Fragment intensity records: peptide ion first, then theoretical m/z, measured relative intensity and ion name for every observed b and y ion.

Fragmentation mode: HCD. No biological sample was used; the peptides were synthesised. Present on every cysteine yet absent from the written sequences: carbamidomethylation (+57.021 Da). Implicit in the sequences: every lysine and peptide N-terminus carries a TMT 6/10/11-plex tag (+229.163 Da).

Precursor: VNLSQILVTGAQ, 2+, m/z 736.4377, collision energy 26
147.076	10	y1+
376.183	13	y4+
443.282	21	b2+
556.366	6	b3+
643.398	4	b4+
771.456	42	b5+
884.540	92	b6+
997.624	86	b7+
1096.693	100	b8+
1197.740	18	b9+
1254.762	8	b10+

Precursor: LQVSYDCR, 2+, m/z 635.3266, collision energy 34
175.119	7	y1+
335.150	100	y2+
343.254	12	b1+
450.177	1	y3+
471.313	13	b2+
570.381	8	b3+
657.413	8	b4+
700.272	3	y5+
799.340	3	y6+
820.477	3	b5+
927.399	6	y7+
935.504	38	b6+
1095.534	2	b7+

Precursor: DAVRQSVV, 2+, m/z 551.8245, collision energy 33
118.086	9	y1+
217.155	13	y2+
336.206	53	b4++
345.197	52	b1+
400.235	22	b5++
416.234	16	b2+
443.751	42	b6++
493.285	100	b7++
515.303	34	b3+
588.346	8	y5+
671.404	10	b4+
687.415	9	y6+
758.452	60	y7+

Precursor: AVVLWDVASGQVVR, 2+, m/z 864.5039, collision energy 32
175.119	42	y1+
274.187	5	y2+
301.207	74	b1+
373.256	2	y3+
400.276	100	b2+
499.344	98	b3+
501.314	2	y4+
558.336	7	y5+
612.428	76	b4+
645.368	11	y6+
716.405	18	y7+
798.508	19	b5+
815.473	85	y8+
913.534	65	b6+
930.500	36	y9+
1012.603	15	b7+
1083.640	12	b8+
1116.580	51	y10+
1170.672	5	b9+
1227.693	2	b10+
1229.664	42	y11+
1328.732	36	y12+
1355.752	4	b11+
1427.801	20	y13+
1454.820	3	b12+
1553.889	5	b13+

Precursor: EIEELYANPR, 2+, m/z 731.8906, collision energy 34
175.119	34	y1+
272.172	65	y2+
359.213	93	b1+
386.215	8	y3+
457.252	18	y4+
472.297	34	b2+
601.339	46	b3+
620.315	20	y5+
730.382	87	b4+
733.399	45	y6+
843.466	100	b5+
862.442	40	y7+
991.484	35	y8+
1006.529	44	b6+
1077.567	39	b7+
1104.568	49	y9+
1191.609	22	b8+

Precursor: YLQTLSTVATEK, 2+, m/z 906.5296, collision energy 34
376.276	75	y1+
393.234	100	b1+
505.318	32	y2+
506.318	80	b2+
606.366	54	y3+
634.376	64	b3+
677.403	65	y4+
735.424	52	b4+
776.472	28	y5+
848.508	43	b5+
877.519	31	y6+
935.540	26	b6+
964.551	60	y7+
1036.588	19	b7+
1077.635	27	y8+
1135.656	20	b8+
1178.683	31	y9+
1206.693	18	b9+
1306.742	25	y10+
1307.741	16	b10+
1419.826	21	y11+
1436.783	6	b11+

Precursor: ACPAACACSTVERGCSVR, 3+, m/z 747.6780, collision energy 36
175.119	100	y1+
261.129	6	y4++
274.187	7	y2+
301.207	41	b1+
367.690	36	y6++
461.238	67	b2+
575.785	9	y10++
578.271	30	y5+
629.328	34	b4+
691.319	12	y12++
700.365	52	b5+
806.853	14	y14++
832.381	19	b13++
842.372	12	y15++
860.396	27	b6+
860.892	6	b14++
890.898	92	y16++
931.433	28	b7+
970.913	63	y17++
984.423	27	b16++
1033.958	32	b17++
1279.543	7	b10+

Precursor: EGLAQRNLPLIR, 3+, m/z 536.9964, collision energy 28
175.119	100	y1+
249.674	9	y4++
288.203	5	y2+
359.213	11	b1+
401.287	2	y3+
416.234	7	b2+
442.761	19	b6++
498.340	39	y4+
499.783	23	b7++
529.318	23	b3+
540.835	4	y9++
556.325	35	b8++
600.355	21	b4+
604.851	11	b9++
611.424	11	y5+
625.888	12	y11++
661.393	60	b10++
717.935	42	b11++
725.467	14	y6+

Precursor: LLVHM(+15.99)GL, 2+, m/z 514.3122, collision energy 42
132.102	4	y1+
189.123	5	y2+
336.159	4	y3+
343.254	25	b1+
346.736	25	b4++
420.254	2	b5++
448.765	1	b6++
456.338	71	b2+
473.218	1	y4+
555.407	100	b3+
692.466	5	b4+

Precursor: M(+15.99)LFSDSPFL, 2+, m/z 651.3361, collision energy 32
132.102	6	y1+
279.170	19	y2+
376.223	44	y3+
377.206	5	b1+
463.255	5	y4+
490.290	17	b2+
637.358	36	b3+
724.390	15	b4+
839.417	40	b5+
926.449	100	b6+
1170.570	8	b8+